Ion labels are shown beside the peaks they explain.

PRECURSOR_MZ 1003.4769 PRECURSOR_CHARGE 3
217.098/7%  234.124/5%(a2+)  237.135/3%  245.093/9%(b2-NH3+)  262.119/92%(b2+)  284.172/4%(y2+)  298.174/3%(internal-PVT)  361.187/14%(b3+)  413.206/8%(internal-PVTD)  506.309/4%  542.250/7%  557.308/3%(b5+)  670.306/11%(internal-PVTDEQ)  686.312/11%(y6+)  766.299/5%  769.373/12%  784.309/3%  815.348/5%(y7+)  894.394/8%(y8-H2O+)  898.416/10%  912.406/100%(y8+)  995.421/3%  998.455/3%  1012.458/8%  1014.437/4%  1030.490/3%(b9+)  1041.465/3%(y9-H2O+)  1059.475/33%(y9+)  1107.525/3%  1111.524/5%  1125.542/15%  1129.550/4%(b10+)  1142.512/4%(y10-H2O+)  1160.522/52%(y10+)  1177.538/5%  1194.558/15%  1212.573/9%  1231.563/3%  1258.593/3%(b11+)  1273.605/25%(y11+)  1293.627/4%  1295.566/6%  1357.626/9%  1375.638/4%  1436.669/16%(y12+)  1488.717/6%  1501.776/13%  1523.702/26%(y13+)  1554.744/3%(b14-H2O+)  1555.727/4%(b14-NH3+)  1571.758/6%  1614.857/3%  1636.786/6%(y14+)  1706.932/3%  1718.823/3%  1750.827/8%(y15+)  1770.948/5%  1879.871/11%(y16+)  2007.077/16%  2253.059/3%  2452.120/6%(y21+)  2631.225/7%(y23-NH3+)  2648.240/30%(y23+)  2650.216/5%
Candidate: FNVPVTDEQVENLSYITFPEGSEEHK [99%]
Mods: none
Calculated mass: 3007.4087 Da
Error: +0.1 ppm
Bond coverage: 16 of 25
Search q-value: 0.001
Order taken from the database: F1-N2, P4-V5, T6-Q9, G21-E24, H25-K26

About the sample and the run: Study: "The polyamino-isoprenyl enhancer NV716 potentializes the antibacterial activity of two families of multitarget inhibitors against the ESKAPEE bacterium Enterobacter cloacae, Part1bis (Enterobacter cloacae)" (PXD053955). The analysed material came from Enterobacter cloacae. Cells treated overnight with probe plus NV716 were bead-lysed, clicked to desthiobiotin-PEG3-azide and enriched on streptavidin. Proteins ran briefly into a NuPAGE gel and were trypsin digested. LC-MS/MS ran on a Q Exactive Plus with HCD, label-free quantification. Experimental condition: strain: ATCC 23355; material: cell lysate; extract: streptavidin enrichment of click-labelled proteins. Peptides were produced with trypsin as the protease. Data acquired on Q Exactive Plus. The peak lists were processed by MaxQuant, which moves fragments of known charge to their 1+ m/z.